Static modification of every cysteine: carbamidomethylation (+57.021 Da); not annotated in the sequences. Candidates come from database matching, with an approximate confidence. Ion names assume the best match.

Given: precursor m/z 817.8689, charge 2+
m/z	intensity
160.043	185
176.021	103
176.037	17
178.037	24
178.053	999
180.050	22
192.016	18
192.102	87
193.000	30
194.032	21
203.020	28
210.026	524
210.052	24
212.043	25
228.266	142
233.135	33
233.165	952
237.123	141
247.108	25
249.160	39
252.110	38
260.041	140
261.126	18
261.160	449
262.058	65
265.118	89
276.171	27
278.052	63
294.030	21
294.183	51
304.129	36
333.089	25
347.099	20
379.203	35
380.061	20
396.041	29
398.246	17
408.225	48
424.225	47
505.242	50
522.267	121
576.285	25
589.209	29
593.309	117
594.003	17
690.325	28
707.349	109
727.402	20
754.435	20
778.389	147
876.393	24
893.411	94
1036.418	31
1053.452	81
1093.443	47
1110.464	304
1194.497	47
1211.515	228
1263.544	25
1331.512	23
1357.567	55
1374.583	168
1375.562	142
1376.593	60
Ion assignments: 294.183: y2 +FK; 408.225: y3 +N; 522.267: y4 +N; 593.309: y5 +A; 707.349: y6 +N; 778.389: y7 +A; 893.411: y8 +D; 1053.452: y9 +C; 1110.464: y10 +G; 1211.515: y11 +T; 1374.583: y12 +Y; 261.160: b2 +FI; 424.225: b3 +Y; 276.171: y2-H2O; 505.242: y4-NH3; 576.285: y5-NH3; 690.325: y6-NH3; 876.393: y8-NH3; 1036.418: y9-NH3; 1093.443: y10-NH3; 1194.497: y11-NH3; 1357.567: y12-NH3; 233.165: a2; 237.123: YT-CO internal; 247.108: YT-H2O internal; 265.118: YT internal; 333.089: GCD internal
Assignment: FIYTGCDANANNFK (0.99)
PTMs: only the fixed ones | Theoretical neutral mass: 1633.7195 Da | Matched intensity: 53% | Precursor neutral mass: 1633.723 Da

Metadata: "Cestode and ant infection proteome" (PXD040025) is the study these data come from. Biological source: Temnothorax nylanderi. Protein cleavage by trypsin. Which instrument and fragmentation? Q Exactive HF and HCD.